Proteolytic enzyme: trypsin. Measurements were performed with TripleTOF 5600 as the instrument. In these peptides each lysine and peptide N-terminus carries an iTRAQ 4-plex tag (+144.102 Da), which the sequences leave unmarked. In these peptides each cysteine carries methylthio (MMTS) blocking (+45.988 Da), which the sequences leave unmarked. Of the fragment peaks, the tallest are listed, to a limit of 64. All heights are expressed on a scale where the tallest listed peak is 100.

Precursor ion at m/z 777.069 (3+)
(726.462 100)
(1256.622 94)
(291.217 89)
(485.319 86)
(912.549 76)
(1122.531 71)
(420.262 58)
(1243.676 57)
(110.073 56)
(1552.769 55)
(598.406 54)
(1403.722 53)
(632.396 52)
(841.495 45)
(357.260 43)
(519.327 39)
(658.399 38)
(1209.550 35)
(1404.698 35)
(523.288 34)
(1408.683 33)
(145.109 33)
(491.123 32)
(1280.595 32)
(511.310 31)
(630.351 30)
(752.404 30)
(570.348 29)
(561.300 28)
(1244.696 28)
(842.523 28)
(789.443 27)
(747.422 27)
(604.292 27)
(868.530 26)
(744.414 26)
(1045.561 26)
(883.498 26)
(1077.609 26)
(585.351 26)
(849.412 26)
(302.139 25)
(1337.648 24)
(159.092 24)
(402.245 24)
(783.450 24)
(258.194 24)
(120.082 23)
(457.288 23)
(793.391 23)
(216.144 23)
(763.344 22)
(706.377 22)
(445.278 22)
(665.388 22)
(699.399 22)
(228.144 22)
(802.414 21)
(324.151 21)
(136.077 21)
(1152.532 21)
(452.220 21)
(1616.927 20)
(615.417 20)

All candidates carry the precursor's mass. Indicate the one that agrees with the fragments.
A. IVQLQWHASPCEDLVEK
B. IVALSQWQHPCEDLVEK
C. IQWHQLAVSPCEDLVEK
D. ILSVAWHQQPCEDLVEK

Option A: IVQLQWHASPCEDLVEK. Tally of matched b and y ions: 13 for A, 7 for B, 7 for C and 6 for D.

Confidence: almost certain
Annotation: 291.217 = y1 +K | 420.262 = y2 +E | 519.327 = y3 +V | 1122.531 = y8 | 1209.550 = y9 +S | 1280.595 = y10 +A | 258.194 = b1 +I | 357.260 = b2 +V | 485.319 = b3 +Q | 598.406 = b4 +L | 726.462 = b5 +Q | 912.549 = b6 +W | 849.412 = b13²⁺ | 402.245 = y2-H2O | 491.123 = int PCED | 110.073 = H immonium | 159.092 = W immonium | 145.109 = whole tag